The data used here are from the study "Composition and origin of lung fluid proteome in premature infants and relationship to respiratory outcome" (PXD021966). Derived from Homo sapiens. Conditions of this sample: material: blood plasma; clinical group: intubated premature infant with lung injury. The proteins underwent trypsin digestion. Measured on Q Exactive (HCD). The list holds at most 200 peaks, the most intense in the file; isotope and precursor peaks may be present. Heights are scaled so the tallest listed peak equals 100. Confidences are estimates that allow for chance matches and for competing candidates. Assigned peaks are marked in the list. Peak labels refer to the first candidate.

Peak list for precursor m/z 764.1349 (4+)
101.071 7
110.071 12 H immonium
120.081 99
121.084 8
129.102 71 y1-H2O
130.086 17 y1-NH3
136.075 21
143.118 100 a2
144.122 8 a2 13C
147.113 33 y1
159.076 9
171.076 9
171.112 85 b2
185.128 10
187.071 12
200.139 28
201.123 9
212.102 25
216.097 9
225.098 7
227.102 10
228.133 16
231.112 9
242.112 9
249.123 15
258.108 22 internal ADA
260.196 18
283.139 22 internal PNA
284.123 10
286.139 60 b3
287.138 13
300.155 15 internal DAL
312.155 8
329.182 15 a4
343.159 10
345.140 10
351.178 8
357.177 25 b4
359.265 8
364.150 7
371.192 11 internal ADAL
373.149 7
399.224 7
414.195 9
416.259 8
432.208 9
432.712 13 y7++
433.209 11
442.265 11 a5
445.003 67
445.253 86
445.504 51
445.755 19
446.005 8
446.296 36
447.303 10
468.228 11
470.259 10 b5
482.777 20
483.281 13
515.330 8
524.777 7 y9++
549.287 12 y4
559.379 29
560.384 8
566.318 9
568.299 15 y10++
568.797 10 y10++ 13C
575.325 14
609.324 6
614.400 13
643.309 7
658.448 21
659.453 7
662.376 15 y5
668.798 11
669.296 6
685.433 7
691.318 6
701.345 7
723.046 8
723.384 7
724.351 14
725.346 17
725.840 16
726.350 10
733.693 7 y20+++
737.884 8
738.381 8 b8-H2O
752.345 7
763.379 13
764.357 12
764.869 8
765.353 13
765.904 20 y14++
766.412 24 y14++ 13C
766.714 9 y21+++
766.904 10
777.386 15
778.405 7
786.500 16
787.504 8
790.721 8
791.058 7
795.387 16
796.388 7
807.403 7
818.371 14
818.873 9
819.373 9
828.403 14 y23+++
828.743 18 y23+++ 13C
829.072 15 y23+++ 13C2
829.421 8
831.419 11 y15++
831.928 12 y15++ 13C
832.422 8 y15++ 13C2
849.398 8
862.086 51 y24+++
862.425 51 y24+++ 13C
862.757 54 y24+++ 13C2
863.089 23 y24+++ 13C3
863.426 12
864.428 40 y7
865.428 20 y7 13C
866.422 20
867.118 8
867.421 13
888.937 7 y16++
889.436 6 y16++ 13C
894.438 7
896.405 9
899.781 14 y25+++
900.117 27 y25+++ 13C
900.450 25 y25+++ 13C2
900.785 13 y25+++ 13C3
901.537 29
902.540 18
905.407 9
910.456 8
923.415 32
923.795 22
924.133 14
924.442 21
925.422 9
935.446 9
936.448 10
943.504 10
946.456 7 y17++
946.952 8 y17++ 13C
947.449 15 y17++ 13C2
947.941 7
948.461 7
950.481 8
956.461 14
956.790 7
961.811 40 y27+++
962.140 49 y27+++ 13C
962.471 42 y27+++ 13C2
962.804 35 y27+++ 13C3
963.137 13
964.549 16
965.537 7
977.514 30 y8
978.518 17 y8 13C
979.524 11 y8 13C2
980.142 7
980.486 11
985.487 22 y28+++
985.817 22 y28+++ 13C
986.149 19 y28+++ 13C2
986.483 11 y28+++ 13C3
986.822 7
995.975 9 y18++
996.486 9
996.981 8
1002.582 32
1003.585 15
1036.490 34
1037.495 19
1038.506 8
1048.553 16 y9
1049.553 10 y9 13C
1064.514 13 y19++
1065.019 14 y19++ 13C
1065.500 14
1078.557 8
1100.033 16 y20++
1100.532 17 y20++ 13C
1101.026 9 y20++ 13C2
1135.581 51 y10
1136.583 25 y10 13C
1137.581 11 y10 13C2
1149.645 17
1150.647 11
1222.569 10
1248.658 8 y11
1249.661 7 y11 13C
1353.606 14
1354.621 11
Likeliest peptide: VADALTNAVAHVDDMPNALSALSDLHAH[Carbamidomethyl]K (confidence 40%); alternatively VADALTNAVAHVDDMPNALSALSDLH[Carbamidomethyl]AHK (confidence 35%); alternatively none of these (confidence 25%)
Too few site-determining ions to place the modification firmly.
Precursor neutral mass: 3052.510 Da